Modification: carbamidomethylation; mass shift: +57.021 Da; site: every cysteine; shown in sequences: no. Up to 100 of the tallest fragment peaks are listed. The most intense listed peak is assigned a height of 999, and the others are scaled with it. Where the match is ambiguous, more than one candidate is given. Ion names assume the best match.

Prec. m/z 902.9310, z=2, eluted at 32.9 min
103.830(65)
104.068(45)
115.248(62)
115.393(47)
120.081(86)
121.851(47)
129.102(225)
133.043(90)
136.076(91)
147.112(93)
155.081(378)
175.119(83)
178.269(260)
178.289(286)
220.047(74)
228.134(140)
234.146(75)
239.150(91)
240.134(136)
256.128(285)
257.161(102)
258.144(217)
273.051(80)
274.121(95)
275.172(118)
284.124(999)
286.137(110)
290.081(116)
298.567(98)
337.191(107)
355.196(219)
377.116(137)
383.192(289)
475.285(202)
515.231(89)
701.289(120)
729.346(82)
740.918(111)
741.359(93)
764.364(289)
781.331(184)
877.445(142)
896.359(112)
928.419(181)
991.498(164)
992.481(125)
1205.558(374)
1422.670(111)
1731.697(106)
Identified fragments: 129.102 = y1-H2O; 133.043 = immonium C(cam); 147.112 = y1; 155.081 = b2; 228.134 = LN internal; 256.128 = a3; 257.161 = y2-H2O; 258.144 = y2-NH3; 274.121 = LC internal; 275.172 = y2; 284.124 = b3; 286.137 = GEV internal; 290.081 = CE internal; 355.196 = a4; 383.192 = b4; 475.285 = y4; 701.289 = b7; 764.364 = y6; 877.445 = y7; 928.419 = b9; 1422.670 = y12
Shortlist: {"PGEVCSALNLCESLQK": "very strong, 99%"}
Modifications: only the fixed ones; Elemental formula: C74H125N21O27S2; Precursor mass error: -1.1 ppm; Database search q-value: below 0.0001; Source protein: Prosaposin (PSAP, P07602); Residues: 128-143; Order not fixed by the main ion series: P1-G2, C5-A7, L8-N9, C11-E12, S13-L14

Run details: The sample was sourced from Homo sapiens. Enzyme: trypsin. For these measurements the instrument was Thermo Orbitrap Fusion Lumos Tribrid and fragmentation was done by HCD.